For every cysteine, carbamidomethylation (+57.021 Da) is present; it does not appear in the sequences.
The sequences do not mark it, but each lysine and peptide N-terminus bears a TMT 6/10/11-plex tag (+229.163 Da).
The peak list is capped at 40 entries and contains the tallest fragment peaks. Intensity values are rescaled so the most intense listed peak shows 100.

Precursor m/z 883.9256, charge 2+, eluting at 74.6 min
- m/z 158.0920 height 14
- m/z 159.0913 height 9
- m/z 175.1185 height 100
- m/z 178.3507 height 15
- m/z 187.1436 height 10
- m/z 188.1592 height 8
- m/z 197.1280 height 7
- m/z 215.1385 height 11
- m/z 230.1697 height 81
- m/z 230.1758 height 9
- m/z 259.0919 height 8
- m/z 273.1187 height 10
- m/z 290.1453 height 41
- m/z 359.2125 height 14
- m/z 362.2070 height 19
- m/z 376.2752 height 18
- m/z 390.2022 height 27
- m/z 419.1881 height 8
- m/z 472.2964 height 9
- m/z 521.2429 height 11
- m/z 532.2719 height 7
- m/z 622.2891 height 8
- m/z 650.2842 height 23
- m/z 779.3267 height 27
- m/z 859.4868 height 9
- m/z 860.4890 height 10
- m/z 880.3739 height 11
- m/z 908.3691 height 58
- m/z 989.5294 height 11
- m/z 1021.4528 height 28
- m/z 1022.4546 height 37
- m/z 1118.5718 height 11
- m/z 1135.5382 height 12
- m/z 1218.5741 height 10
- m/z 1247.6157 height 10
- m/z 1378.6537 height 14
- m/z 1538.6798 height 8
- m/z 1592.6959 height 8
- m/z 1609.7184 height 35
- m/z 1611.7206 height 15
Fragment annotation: 175.12 y1+ +R; 290.15 y2+ +D; 419.19 y3+ +E; 532.27 y4+ +I; 859.49 y7+ +LLT; 390.20 b1+ +C; 521.24 b2+ +M; 650.28 b3+ +E; 779.33 b4+ +E; 908.37 b5+ +E; 1021.45 b6+ +L; 158.09 y1-NH3+; 273.12 y2-NH3+; 362.21 a1+; 622.29 a3+; 880.37 a5+; 187.14 int LT-CO; 197.13 int LT-H2O; 215.14 int LT; 259.09 int EE; 230.17 tag ion; 860.49 y7+ M+1
Assignment: CMEEELLTIEDR
Estimated confidence: 99%
Mods: only the fixed ones
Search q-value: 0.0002
Protein: Interferon-induced helicase C domain-containing protein 1 (IFIH1, Q9BYX4)
Protein positions: 138-149
Protein's organism: Homo sapiens
Precursor neutral mass: 1765.837 Da

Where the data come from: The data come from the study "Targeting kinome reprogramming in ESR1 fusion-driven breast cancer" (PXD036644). Species listed for the study: Homo sapiens and Mus musculus. The sample: material: patient-derived xenograft tumor; clinical group: ER-positive breast cancer; fraction: 05. Digestion enzyme: trypsin. Instrument = LTQ Orbitrap; fragmentation = HCD.